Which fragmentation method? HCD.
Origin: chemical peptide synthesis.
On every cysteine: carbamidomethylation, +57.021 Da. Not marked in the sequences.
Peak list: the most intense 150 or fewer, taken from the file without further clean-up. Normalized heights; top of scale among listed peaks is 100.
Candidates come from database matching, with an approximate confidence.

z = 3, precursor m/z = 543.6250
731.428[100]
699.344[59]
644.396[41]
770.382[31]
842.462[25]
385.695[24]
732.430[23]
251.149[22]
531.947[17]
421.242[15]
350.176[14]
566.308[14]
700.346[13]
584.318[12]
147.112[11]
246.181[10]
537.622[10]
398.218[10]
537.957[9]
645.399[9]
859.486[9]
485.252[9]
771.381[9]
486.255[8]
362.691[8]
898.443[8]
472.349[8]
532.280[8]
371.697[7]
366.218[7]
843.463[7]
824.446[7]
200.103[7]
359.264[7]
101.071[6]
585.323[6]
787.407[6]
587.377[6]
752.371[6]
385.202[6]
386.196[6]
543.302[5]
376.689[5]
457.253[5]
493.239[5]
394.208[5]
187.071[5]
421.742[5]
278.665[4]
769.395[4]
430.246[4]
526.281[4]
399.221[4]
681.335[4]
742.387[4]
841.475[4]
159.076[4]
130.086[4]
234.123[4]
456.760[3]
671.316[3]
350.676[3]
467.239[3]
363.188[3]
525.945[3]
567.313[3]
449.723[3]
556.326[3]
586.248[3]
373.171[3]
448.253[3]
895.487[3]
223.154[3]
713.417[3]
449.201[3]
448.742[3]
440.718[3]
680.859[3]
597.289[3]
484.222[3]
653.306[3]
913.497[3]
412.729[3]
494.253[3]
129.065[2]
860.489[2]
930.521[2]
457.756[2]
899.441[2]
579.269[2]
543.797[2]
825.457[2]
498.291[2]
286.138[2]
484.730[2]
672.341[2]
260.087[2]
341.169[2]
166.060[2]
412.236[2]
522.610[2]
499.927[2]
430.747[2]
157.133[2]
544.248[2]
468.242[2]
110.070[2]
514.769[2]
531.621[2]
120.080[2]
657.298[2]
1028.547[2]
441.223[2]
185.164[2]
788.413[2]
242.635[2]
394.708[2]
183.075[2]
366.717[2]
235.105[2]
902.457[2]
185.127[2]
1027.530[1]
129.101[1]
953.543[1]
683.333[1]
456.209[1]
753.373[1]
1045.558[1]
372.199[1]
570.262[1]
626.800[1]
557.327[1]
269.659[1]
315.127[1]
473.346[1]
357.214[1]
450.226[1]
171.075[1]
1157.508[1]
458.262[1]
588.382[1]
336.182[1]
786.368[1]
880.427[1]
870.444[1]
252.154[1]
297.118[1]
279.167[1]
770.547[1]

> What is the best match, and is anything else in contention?
LHFSVDAQSGDLLVK
Confidence: near certain, 99%
Also possible: n/a

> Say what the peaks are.
mz,ion
147.112,y1
246.181,y2
359.264,y3
472.349,y4
587.377,y5
644.396,y6
731.428,y7
366.218,y7(2+)
859.486,y8
430.246,y8(2+)
930.521,y9
1045.558,y10
251.149,b2
398.218,b3
485.252,b4
584.318,b5
699.344,b6
350.176,b6(2+)
770.382,b7
385.695,b7(2+)
898.443,b8
449.723,b8(2+)
493.239,b9(2+)
579.269,b11(2+)
129.101,y1-H2O
130.086,y1-NH3
713.417,y7-H2O
357.214,y7-H2O(2+)
841.475,y8-H2O
842.462,y8-NH3
421.242,y8-H2O(2+)
913.497,y9-NH3
456.760,y9-H2O(2+)
457.253,y9-NH3(2+)
1027.530,y10-H2O
514.769,y10-NH3(2+)
680.859,y13-H2O(2+)
467.239,b4-H2O
234.123,b4-H2O(2+)
566.308,b5-H2O
681.335,b6-H2O
341.169,b6-H2O(2+)
752.371,b7-H2O
376.689,b7-H2O(2+)
880.427,b8-H2O
440.718,b8-H2O(2+)
570.262,b11-H2O(2+)
626.800,b12-H2O(2+)
223.154,a2
556.326,a5
742.387,a7
870.444,a8
537.622,precursor-H2O(3+)
159.076,internal DA-CO
187.071,internal DA
200.103,internal AQ
235.105,internal FS
260.087,internal SGD
286.138,internal VDA
315.127,internal DAQ
373.171,internal SVDA
399.221,internal GDLL
449.201,internal FSVD
101.071,imm. Q
110.070,imm. H
120.080,imm. F
252.154,b2+i
350.676,b6(2+)+i
366.717,y7(2+)+i
386.196,b7(2+)+i
421.742,y8-H2O(2+)+i
430.747,y8(2+)+i
441.223,b8-H2O(2+)+i
450.226,b8(2+)+i
457.756,y9-NH3(2+)+i
458.262,y9-NH3(2+)+2i
468.242,b4-H2O+i
537.957,precursor-H2O(3+)+i
557.327,a5+i
567.313,b5-H2O+i
585.323,b5+i
588.382,y5+i
645.399,y6+i
700.346,b6+i
732.430,y7+i
753.373,b7-H2O+i
771.381,b7+i
843.463,y8-NH3+i
860.489,y8+i
899.441,b8+i

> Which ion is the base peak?
For m/z 731.428, the assignment is y7: the last 7 residues (SGDLLVK), charge 1+.

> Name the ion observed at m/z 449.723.
m/z 449.723 is b8(2+): the first 8 residues (LHFSVDAQ), charge 2+.

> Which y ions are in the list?
y1, y2, y3, y4, y5, y6, y7, y8, y9 and y10.

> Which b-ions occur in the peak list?
b2, b3, b4, b5, b6, b7, b8, b9 and b11.